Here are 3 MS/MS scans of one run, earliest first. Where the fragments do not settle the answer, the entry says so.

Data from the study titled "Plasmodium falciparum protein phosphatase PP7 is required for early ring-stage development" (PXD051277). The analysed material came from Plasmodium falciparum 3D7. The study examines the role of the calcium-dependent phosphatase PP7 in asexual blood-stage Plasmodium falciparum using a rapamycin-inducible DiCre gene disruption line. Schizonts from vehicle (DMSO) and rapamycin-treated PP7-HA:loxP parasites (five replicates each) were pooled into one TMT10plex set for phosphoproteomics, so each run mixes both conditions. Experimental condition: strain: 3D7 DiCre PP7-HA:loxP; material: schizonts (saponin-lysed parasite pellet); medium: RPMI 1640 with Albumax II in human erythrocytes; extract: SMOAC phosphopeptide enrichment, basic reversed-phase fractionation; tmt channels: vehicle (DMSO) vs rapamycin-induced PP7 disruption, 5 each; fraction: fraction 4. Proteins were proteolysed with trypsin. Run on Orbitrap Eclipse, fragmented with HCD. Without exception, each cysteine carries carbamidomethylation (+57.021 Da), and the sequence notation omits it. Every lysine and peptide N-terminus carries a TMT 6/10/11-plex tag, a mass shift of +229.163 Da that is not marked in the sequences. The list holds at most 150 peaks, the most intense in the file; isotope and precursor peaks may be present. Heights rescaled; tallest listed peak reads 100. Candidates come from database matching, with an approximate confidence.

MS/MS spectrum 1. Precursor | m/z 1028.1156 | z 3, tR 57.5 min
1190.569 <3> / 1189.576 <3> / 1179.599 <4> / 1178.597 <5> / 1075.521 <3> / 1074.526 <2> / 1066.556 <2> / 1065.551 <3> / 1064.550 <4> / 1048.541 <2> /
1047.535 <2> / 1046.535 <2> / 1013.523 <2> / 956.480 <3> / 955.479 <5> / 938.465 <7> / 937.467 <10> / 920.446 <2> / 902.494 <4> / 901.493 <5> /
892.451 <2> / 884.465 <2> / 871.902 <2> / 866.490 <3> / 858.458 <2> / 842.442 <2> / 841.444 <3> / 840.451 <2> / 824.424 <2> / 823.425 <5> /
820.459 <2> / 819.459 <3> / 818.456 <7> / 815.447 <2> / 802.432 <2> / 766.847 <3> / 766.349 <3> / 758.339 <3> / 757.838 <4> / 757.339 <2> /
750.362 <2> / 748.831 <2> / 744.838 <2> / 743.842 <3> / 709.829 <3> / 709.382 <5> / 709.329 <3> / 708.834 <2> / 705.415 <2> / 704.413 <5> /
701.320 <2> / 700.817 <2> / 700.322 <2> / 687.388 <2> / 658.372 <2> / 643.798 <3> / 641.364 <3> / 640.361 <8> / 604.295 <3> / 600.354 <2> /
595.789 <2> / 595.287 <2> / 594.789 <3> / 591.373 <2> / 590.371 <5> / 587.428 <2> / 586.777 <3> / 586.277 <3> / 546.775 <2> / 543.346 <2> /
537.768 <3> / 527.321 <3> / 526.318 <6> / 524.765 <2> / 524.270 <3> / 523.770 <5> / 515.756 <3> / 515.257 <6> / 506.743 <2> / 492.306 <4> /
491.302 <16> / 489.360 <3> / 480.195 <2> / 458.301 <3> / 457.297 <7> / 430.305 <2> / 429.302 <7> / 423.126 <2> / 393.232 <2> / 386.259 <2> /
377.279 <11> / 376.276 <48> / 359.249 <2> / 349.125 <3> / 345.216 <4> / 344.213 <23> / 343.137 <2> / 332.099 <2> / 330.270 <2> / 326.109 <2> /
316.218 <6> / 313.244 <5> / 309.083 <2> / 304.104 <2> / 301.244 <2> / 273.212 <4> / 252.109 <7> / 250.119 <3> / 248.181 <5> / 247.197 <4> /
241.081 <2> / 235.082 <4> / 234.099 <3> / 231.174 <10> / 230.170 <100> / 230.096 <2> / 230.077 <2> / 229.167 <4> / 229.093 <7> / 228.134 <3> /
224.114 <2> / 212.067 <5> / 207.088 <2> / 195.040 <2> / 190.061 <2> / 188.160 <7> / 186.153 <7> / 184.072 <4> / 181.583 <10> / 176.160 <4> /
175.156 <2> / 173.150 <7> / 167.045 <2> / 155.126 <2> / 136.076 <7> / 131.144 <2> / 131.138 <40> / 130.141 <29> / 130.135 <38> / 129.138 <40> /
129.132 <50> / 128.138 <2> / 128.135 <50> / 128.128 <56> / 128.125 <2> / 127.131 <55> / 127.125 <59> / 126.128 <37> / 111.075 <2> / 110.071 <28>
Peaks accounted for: 376.28 y1, 491.30 y2, 590.37 y3, 704.41 y4, 818.46 y5, 344.21 b1, 457.30 b2, 658.37 b4, 359.25 y1-NH3, 687.39 y4-NH3, 901.49 y6-CH4SO, 709.33 y9-H2O++, 766.35 y10-H2O++, 526.32 b3-H2O, 640.36 b4-H2O, 841.44 b6-H3PO4, 955.48 b7-H3PO4, 546.78 b8-H3PO4++, 316.22 a1, 429.30 a2, 343.14 int NNN, 480.20 int NNHN, 110.07 imm. H, 136.08 imm. Y, 230.17 intact tag, 126.13 reporter, 127.13 reporter, 127.13 reporter, 128.13 reporter, 128.13 reporter, 128.14 reporter, 128.14 reporter, 129.13 reporter, 129.14 reporter, 130.14 reporter, 130.14 reporter, 131.14 reporter, 131.14 reporter, 111.08 imm. H isotope, 231.17 intact tag isotope, 345.22 b1 isotope, 377.28 y1 isotope, 430.31 a2 isotope, 458.30 b2 isotope, 492.31 y2 isotope, 527.32 b3-H2O isotope, 591.37 y3 isotope, 641.36 b4-H2O isotope, 705.42 y4 isotope, 709.83 y9-H2O++ isotope, 766.85 y10-H2O++ isotope, 819.46 y5 isotope, 820.46 y5 2nd isotope, 842.44 b6-H3PO4 isotope, 902.49 y6-CH4SO isotope, 956.48 b7-H3PO4 isotope
ID: NLSNS(ph)NNHNNNNINY(ph)M(ox)NNVDK with an M+1 precursor
Assignment confidence: moderate
Other contenders: NLS(ph)NSNNHNNNNINY(ph)M(ox)NNVDK with an M+1 precursor - very weak
Precursor neutral mass: 3081.325 Da (M+1 peak)

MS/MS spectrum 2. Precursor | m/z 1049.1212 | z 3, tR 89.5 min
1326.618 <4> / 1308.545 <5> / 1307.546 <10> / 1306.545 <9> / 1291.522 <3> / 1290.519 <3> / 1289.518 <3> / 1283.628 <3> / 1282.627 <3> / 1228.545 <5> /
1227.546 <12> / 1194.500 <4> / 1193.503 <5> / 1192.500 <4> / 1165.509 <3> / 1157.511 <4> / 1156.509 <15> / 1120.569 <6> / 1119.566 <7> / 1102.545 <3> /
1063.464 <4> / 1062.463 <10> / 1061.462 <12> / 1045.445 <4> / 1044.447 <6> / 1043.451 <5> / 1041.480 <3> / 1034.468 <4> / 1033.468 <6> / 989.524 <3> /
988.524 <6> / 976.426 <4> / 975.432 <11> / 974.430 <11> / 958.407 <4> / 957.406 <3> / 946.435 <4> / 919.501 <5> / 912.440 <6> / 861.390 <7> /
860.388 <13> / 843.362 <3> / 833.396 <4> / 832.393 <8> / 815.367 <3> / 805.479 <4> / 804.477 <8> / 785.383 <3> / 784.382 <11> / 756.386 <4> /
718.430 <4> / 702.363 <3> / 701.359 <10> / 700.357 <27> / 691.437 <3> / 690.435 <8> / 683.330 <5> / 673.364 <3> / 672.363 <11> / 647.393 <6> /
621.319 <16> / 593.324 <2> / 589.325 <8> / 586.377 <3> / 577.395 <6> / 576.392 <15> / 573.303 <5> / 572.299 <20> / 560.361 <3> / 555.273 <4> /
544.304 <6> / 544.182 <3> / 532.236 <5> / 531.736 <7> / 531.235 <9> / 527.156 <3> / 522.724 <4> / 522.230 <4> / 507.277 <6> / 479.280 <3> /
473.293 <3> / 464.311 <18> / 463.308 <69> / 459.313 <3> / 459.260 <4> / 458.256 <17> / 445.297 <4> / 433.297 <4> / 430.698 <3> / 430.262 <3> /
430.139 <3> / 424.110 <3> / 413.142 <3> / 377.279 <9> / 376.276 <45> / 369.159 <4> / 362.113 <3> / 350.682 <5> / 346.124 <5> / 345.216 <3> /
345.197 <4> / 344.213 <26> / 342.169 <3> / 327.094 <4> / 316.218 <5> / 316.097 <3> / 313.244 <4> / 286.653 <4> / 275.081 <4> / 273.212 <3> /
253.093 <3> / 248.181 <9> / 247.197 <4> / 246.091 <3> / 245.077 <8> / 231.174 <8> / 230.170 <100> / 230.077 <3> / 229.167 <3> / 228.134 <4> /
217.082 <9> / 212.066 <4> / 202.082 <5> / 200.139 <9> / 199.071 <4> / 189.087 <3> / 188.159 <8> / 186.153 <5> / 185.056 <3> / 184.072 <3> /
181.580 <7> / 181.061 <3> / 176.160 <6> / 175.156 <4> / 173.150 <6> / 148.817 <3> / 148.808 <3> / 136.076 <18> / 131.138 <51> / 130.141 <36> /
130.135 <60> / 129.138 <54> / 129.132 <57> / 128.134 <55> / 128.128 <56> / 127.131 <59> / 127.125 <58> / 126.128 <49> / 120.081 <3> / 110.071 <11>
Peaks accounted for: 376.28 y1, 463.31 y2, 576.39 y3, 690.44 y4, 804.48 y5, 919.50 y6, 344.21 b1, 458.26 b2, 572.30 b3, 700.36 b4, 860.39 b5, 974.43 b6, 1061.46 b7, 1192.50 b8, 1306.55 b9, 445.30 y2-H2O, 988.52 y7-H3PO4, 1119.57 y8-H3PO4, 1282.63 y9-H3PO4, 555.27 b3-NH3, 683.33 b4-NH3, 843.36 b5-NH3, 957.41 b6-NH3, 1043.45 b7-H2O, 1289.52 b9-NH3, 316.22 a1, 430.26 a2, 544.30 a3, 672.36 a4, 832.39 a5, 946.44 a6, 1033.47 a7, 184.07 int NS-H2O, 189.09 int TD-CO, 199.07 int TD-H2O, 200.14 int NI-CO, 202.08 int NS, 217.08 int TD, 228.13 int NI, 230.08 int DN, 245.08 int DE, 246.09 int MN, 275.08 int CN, 346.12 int TDE, 362.11 int CNS, 136.08 imm. Y, 230.17 intact tag, 126.13 reporter, 127.13 reporter, 127.13 reporter, 128.13 reporter, 128.13 reporter, 129.13 reporter, 129.14 reporter, 130.14 reporter, 130.14 reporter, 131.14 reporter, 231.17 intact tag isotope, 345.22 b1 isotope, 377.28 y1 isotope, 459.26 b2 isotope, 464.31 y2 isotope, 573.30 b3 isotope, 577.40 y3 isotope, 673.36 a4 isotope, 691.44 y4 isotope, 701.36 b4 isotope, 702.36 b4 2nd isotope, 805.48 y5 isotope, 833.40 a5 isotope, 861.39 b5 isotope, 958.41 b6-NH3 isotope, 975.43 b6 isotope, 989.52 y7-H3PO4 isotope, 1034.47 a7 isotope, 1044.45 b7-H2O isotope, 1045.45 b7-H2O 2nd isotope, 1062.46 b7 isotope, 1063.46 b7 2nd isotope, 1120.57 y8-H3PO4 isotope, 1193.50 b8 isotope, 1194.50 b8 2nd isotope, 1283.63 y9-H3PO4 isotope, 1290.52 b9-NH3 isotope, 1291.52 b9-NH3 2nd isotope, 1307.55 b9 isotope, 1308.55 b9 2nd isotope
ID: NNNQCNSMNITDEYMS(ph)DNNISK with an M+1 precursor
Assignment confidence: strong
Formula: C117[13C]8H201N34[15N]2O50PS3
Cleavages seen: 15 of 21
Precursor neutral mass: 3144.342 Da (M+1 peak)

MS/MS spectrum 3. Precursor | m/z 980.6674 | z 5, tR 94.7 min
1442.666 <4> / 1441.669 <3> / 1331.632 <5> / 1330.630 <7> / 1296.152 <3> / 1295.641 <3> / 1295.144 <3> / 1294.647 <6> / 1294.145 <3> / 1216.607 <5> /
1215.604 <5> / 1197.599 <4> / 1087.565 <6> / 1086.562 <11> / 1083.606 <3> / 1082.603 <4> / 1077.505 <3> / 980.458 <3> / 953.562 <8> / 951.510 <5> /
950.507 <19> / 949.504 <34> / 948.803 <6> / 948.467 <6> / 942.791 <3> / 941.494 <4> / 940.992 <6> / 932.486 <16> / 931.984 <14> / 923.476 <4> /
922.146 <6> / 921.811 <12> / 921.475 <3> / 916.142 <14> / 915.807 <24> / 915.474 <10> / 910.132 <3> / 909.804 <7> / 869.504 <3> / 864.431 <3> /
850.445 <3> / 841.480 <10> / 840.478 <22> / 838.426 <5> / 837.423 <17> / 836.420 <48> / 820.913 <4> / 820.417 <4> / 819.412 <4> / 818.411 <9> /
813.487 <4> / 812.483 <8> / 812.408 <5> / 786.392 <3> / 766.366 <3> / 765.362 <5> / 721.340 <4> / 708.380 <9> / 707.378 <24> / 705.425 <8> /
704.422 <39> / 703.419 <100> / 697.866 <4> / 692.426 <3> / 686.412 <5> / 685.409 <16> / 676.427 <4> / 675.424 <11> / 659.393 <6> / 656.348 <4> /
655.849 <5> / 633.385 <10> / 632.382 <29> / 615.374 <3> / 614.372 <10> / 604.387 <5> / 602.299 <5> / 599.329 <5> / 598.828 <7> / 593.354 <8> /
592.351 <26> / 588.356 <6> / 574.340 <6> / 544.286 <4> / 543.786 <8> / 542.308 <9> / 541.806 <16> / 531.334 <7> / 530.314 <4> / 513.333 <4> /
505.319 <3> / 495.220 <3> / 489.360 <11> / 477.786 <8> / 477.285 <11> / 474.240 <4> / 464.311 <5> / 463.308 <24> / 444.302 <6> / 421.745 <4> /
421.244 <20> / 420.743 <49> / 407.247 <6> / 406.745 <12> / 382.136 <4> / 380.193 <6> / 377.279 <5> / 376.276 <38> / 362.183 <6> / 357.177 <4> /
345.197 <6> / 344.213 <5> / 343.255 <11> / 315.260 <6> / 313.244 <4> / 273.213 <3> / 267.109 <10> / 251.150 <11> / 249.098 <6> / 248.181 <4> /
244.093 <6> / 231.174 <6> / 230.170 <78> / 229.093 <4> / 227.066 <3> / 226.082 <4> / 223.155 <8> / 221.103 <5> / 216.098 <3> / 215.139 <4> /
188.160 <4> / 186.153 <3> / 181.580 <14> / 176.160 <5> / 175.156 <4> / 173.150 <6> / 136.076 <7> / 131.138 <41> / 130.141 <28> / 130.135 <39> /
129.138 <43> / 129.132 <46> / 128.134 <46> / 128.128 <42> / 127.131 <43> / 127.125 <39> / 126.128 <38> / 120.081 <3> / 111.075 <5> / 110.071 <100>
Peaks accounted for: 376.28 y1, 463.31 y2, 592.35 y3, 707.38 y4, 836.42 y5, 949.50 y6, 1086.56 y7, 543.79 y7++, 1215.60 y8, 1330.63 y9, 786.39 y11++, 343.26 b1, 444.30 b2, 531.33 b3, 632.38 b4, 703.42 b5, 840.48 b6, 420.74 b6++, 953.56 b7, 477.29 b7++, 1082.60 b8, 541.81 b8++, 598.83 b9++, 655.85 b10++, 223.16 y2-H2O++, 574.34 y3-H2O, 818.41 y5-H2O, 1197.60 y8-H2O, 1441.67 y10-NH3, 721.34 y10-NH3++, 614.37 b4-H2O, 685.41 b5-H2O, 315.26 a1, 604.39 a4, 675.42 a5, 812.48 a6, 215.14 int TL, 216.10 int EN-CO, 226.08 int EN-H2O, 229.09 int NN, 244.09 int EN, 249.10 int EH-H2O, 251.15 int HL, 267.11 int EH, 357.18 int LEN, 362.18 int HLE-H2O, 380.19 int HLE, 382.14 int DEH, 495.22 int DEHL, 530.31 int N(deam)GK, 110.07 imm. H, 136.08 imm. Y, 230.17 intact tag, 126.13 reporter, 127.13 reporter, 127.13 reporter, 128.13 reporter, 128.13 reporter, 129.13 reporter, 129.14 reporter, 130.14 reporter, 130.14 reporter, 131.14 reporter, 111.08 imm. H isotope, 231.17 intact tag isotope, 377.28 y1 isotope, 421.24 b6++ isotope, 421.75 b6++ 2nd isotope, 464.31 y2 isotope, 477.79 b7++ isotope, 542.31 b8++ isotope, 544.29 y7++ isotope, 593.35 y3 isotope, 599.33 b9++ isotope, 615.37 b4-H2O isotope, 633.39 b4 isotope, 656.35 b10++ isotope, 676.43 a5 isotope, 686.41 b5-H2O isotope, 704.42 b5 isotope, 705.43 b5 2nd isotope, 708.38 y4 isotope, 813.49 a6 isotope, 819.41 y5-H2O isotope, 820.42 y5-H2O 2nd isotope, 837.42 y5 isotope, 838.43 y5 2nd isotope, 841.48 b6 isotope, 950.51 y6 isotope, 951.51 y6 2nd isotope, 1083.61 b8 isotope, 1087.57 y7 isotope, 1216.61 y8 isotope, 1331.63 y9 isotope, 1442.67 y10-NH3 isotope
ID: ITSTAHLENNT(ph)NNQGN(deam)GKDEYASDTLLQDEHLEDESK
Assignment confidence: weak
Other contenders: ITSTAHLENNTNNQGNGKDEYAS(ph)DTLLQDEHLEDESK with an M+1 precursor - very weak; ITSTAHLENNTNNQGNGKDEYASDT(ph)LLQDEHLEDESK with an M+1 precursor - very weak; ITSTAHLENNT(ph)N(deam)NQGNGKDEYASDTLLQDEHLEDESK - very weak
Precursor neutral mass: 4898.301 Da